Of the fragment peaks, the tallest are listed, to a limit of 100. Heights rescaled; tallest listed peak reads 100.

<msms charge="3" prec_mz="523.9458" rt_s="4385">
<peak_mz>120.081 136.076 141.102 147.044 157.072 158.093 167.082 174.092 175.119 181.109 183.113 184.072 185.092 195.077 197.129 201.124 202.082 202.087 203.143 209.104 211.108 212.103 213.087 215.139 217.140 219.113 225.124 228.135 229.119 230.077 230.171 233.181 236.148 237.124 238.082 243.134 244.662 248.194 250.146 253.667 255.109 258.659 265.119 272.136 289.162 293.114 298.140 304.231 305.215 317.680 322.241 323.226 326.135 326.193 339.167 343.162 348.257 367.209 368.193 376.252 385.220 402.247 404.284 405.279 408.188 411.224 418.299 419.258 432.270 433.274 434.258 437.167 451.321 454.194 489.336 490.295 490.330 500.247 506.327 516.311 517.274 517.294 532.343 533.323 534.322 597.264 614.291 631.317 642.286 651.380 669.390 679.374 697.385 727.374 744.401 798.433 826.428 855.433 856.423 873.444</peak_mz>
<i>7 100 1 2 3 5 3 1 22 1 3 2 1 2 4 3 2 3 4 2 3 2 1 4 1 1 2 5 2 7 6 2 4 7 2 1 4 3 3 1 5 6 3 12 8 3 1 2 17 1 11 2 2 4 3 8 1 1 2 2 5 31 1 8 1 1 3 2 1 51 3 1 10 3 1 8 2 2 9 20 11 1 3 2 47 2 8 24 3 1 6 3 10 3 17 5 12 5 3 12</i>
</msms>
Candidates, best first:
1. (tmtpro)-QTYELNDLNR (high)
Monoisotopic mass: 1568.8119 Da; Mass error: +2.3 ppm; Backbone bonds with an ion: 9 of 9; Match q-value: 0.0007; Source protein: Phospholipid phosphatase-related protein type 4 (Plppr4, Q7TMB7); Position in protein: 662-671; Taxon: Rattus norvegicus; Neutral mass: 1568.816 Da; Stretches of unproven order: none
Fragment annotation: 136.076: imm. Y; 433.274: b1+; 534.322: b2+; 402.247: y3+; 631.317: y5+; 175.119: y1+; 516.311: b2-H2O+; 305.215: tag ion; 744.401: y6+; 826.428: b4+; 272.136: y2-NH3+; 873.444: y7+; 517.274: y4+; 697.385: b3+; 506.327: a2+; 614.291: y5-NH3+; 405.279: a1+; 343.162: int LND; 289.162: y2+; 230.077: int ND; 237.124: int TY-CO; 669.390: a3+; 158.093: y1-NH3+; 855.433: y7-H2O+; 228.135: int LN; 385.220: y3-NH3+; 798.433: a4+; 215.139: int EL-CO; 727.374: y6-NH3+; 201.124: int DL-CO; 265.119: int TY; 679.374: b3-H2O+; 293.114: int YE; 856.423: y7-NH3+; 229.119: int DL; 500.247: y4-NH3+; 202.082: int ND-CO; 225.124: int EL-H2O; 243.134: int EL; 517.294: b2-NH3+

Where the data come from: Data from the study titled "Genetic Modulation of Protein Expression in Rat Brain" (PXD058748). In terms of species, the sample is from Rattus norvegicus. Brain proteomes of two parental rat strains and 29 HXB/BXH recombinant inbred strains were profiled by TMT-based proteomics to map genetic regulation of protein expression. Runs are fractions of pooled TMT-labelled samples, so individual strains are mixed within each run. Sample conditions: material: whole brain. Protease used: trypsin. The instrument was Orbitrap Fusion, and the fragmentation method was HCD.